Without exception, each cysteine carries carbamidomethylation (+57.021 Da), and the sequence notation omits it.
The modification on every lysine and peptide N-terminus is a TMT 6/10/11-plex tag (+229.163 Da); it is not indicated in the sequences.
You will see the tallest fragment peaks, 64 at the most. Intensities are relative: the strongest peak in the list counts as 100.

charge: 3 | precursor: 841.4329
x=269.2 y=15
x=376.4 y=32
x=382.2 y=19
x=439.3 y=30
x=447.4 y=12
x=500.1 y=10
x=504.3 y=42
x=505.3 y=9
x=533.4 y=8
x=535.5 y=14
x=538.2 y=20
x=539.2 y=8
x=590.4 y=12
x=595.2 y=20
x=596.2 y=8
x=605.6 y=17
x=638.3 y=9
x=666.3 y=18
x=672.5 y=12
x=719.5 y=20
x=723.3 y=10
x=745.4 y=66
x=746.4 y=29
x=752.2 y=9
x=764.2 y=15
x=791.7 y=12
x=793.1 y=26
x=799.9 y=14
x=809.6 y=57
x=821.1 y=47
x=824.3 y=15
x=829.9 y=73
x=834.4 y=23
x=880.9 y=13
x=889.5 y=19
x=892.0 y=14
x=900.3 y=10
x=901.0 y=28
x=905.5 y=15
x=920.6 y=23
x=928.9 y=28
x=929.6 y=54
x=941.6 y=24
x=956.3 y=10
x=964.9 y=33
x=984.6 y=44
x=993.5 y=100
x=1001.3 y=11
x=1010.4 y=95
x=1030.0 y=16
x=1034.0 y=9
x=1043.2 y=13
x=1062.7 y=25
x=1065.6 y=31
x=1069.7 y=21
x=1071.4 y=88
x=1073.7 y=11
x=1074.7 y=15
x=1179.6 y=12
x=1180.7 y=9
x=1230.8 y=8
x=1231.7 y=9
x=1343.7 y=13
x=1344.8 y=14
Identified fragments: y1 = 376.4, y2 = 447.4, y3 = 504.3, y3 13C = 505.3, y8++ = 533.4, y4 = 605.6, y5 = 719.5, b5 = 745.4, b5 13C = 746.4, y13++ = 791.7, b13++ = 809.6, y6 = 834.4, y15++ = 889.5, y7 = 905.5, b7 = 941.6, b17++ = 1010.4, y8 = 1065.6, b9 = 1069.7
Candidate: ITMGLPVGACIN(+0.98)CADNTGAK (confidence 40%)
Neutral mass: 2521.277 Da

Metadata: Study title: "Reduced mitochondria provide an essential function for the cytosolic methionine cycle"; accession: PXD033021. The sample originates from Paratrimastix pyriformis. Recorded for this sample: material: cells; tmt channels: differential centrifugation subcellular fractions (LOPIT). Proteolysis was carried out with trypsin. These are CID spectra acquired on Orbitrap Fusion. Expect fragment mass errors of up to 0.5 m/z.